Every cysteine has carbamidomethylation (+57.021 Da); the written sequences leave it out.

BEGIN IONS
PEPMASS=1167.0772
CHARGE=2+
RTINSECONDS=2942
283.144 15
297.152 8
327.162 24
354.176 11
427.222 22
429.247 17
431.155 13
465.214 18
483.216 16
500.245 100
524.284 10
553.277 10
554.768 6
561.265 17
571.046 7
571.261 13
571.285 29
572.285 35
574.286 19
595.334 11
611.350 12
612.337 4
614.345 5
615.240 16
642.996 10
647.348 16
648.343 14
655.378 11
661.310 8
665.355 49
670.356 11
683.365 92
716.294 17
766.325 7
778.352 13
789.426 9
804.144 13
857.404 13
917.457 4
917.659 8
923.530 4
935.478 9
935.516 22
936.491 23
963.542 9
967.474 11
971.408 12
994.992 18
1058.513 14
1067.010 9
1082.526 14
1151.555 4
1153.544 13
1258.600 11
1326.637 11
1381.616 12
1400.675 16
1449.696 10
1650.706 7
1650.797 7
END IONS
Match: AAATLPSAPPMMQMPPAVAPNAAQ
Confidence in the match: 90%
Other possibilities: none close
Mods: none
Calculated monoisotopic mass: 2332.1378 Da
Cleavages seen: 6 of 23
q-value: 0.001
Source protein: Conserved hypothetical membrane protein (CCNA_01724, A0A0H3C8N5)
Species: Caulobacter vibrioides
Observed mass: 2332.140 Da
Order not shown by the fragments: A1-S7, P9-M14, P15-A17, P20-Q24
Ion assignments: b4-H2O (297.152) | internal APNA (354.176) | y5-NH3 (483.216) | y5 (500.245) | y6 (571.285) | b7 (612.337) | a8 (655.378) | b8-H2O (665.355) | y7 (670.356) | b8 (683.365) | internal PPMMQM (716.294) | y10 (935.478) | b14-NH3 (1381.616) | y16 (1650.797)

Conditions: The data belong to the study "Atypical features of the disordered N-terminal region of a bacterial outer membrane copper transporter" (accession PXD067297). Origin (species): Caulobacter vibrioides NA1000. Experimental condition: strain: NA1000; medium: PYE. The proteins had been digested by trypsin. Acquisition was done on timsTOF Pro.